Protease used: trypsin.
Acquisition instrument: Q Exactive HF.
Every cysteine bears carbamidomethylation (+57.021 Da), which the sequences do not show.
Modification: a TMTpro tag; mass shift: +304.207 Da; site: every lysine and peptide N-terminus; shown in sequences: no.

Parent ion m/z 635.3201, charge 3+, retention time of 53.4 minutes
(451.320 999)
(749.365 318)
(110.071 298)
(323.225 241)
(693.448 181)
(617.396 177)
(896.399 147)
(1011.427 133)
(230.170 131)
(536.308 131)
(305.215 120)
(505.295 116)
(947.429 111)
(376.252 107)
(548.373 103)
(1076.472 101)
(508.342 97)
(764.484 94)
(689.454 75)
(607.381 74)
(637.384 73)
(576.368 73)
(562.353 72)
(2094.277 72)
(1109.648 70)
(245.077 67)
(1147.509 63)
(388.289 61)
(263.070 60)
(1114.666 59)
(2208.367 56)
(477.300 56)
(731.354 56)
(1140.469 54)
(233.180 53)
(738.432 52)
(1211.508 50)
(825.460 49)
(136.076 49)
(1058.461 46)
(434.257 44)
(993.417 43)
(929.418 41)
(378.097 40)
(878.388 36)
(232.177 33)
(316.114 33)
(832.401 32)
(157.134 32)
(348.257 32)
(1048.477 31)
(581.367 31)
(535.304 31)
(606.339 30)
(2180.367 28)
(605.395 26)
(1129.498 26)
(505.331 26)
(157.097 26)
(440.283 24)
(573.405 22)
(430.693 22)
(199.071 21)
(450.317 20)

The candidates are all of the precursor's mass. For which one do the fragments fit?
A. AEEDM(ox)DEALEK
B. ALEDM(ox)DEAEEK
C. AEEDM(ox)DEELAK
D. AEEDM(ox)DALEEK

A, AEEDM(ox)DEALEK. Matched b and y ions by option: 10 for A, 2 for B, 8 for C and 6 for D.

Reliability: near certain, 99%
Peak labels:
m/z 245.077: ED internal
m/z 263.070: DM(ox) internal
m/z 305.215: cleaved tag
m/z 316.114: DEA internal
m/z 348.257: a_1
m/z 376.252: b_1
m/z 378.097: DM(ox)D internal
m/z 451.320: y_1
m/z 477.300: a_2
m/z 505.295: b_2
m/z 562.353: y_2-H2O
m/z 606.339: a_3
m/z 693.448: y_3
m/z 731.354: b_4-H2O
m/z 749.365: b_4
m/z 764.484: y_4
m/z 832.401: b_5-CH4SO
m/z 878.388: b_5-H2O
m/z 896.399: b_5
m/z 947.429: b_6-CH4SO
m/z 993.417: b_6-H2O
m/z 1011.427: b_6
m/z 1076.472: b_7-CH4SO
m/z 1140.469: b_7
m/z 1147.509: b_8-CH4SO
m/z 1211.508: b_8